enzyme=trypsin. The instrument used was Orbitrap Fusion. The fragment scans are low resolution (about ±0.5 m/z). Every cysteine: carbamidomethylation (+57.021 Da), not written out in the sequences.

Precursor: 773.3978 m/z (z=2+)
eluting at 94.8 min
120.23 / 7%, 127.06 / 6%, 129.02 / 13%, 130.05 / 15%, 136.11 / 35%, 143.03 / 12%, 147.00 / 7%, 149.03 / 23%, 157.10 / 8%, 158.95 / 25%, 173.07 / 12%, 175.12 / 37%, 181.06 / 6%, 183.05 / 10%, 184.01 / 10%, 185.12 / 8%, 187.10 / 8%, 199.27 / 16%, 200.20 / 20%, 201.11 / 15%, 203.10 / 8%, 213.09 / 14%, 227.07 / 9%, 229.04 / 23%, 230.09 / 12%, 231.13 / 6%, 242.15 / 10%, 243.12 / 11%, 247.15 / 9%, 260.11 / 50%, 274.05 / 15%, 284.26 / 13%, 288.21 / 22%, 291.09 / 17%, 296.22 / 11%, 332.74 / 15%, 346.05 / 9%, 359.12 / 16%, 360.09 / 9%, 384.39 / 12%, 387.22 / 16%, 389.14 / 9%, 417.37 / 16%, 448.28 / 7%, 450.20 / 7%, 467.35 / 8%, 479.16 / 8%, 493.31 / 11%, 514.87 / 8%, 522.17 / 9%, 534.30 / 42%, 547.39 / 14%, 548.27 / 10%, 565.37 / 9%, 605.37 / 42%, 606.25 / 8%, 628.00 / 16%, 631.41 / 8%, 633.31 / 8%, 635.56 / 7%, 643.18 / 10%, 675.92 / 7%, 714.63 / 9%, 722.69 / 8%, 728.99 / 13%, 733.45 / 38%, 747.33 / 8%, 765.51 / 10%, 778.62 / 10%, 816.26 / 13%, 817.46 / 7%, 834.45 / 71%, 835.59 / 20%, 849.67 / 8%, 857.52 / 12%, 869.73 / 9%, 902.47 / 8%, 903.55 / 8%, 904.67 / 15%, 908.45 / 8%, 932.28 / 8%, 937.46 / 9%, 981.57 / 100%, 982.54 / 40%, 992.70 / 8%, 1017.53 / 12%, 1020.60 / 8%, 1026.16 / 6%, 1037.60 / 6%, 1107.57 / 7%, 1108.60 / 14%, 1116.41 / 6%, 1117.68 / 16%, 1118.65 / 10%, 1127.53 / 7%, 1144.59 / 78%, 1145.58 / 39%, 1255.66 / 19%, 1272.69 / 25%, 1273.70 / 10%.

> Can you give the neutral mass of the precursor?
Mass (neutral) 1544.781 Da, computed as (m/z − 1.00728) × 2.

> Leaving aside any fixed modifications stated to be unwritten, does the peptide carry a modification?
None.

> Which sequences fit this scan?
AAMQYFTQAFVLR
Certainty: near certain, 99%
Close rivals: none in contention

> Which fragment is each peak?
  120.23 immonium F
  136.11 immonium Y
  143.03 b2
  157.10 y1-H2O
  175.12 y1
  274.05 b3
  288.21 y2
  387.22 y3
  534.30 y4
  565.37 b5
  605.37 y5
  606.25 y5 M+1
  733.45 y6
  834.45 y7
  835.59 y7 M+1
  981.57 y8
  982.54 y8 M+1
  1127.53 y9-NH3
  1144.59 y9
  1145.58 y9 M+1
  1255.66 y10-NH3
  1272.69 y10
  1273.70 y10 M+1

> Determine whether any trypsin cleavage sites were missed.
Count: 0.

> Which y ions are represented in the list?
y1, y2, y3, y4, y5, y6, y7, y8, y9 and y10.

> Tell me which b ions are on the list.
b2, b3 and b5.